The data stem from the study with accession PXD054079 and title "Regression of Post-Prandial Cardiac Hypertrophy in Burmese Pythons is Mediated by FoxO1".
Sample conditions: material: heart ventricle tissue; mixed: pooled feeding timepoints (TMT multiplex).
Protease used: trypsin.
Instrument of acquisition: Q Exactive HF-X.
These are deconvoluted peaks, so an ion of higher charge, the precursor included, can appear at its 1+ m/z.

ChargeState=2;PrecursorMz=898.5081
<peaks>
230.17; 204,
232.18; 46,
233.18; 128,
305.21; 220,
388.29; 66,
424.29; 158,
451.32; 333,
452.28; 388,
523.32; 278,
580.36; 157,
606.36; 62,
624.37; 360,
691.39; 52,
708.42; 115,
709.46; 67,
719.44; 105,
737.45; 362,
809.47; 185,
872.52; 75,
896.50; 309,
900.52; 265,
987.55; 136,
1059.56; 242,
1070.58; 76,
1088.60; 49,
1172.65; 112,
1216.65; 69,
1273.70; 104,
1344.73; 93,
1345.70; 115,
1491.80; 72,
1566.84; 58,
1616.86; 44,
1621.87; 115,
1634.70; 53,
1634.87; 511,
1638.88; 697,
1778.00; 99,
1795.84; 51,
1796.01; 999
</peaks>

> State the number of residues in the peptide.
It has 10 residues.

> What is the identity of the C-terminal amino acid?
The residue is lysine (K).

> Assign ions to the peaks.
451.32 y1, 580.36 y2, 708.42 y3, 809.47 y4, 896.50 y5, 1059.56 y6, 1172.65 y7, 1273.70 y8, 1344.73 y9, 452.28 b1, 523.32 b2, 624.37 b3, 737.45 b4, 900.52 b5, 987.55 b6, 1088.60 b7, 1216.65 b8, 1345.70 b9, 691.39 y3-NH3, 606.36 b3-H2O, 719.44 b4-H2O, 1070.58 b7-H2O, 424.29 a1, 709.46 a4, 872.52 a5, 1796.01 prec, 305.21 tag ion

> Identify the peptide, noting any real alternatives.
(+304.21)-FATLYSTQEK(+304.21) 99%

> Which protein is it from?
Endonuclease domain-containing 1 protein (ENDOD1, A0A9F2R5K4), residues 65 to 74.

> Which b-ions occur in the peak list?
b1, b2, b3, b4, b5, b6, b7, b8 and b9.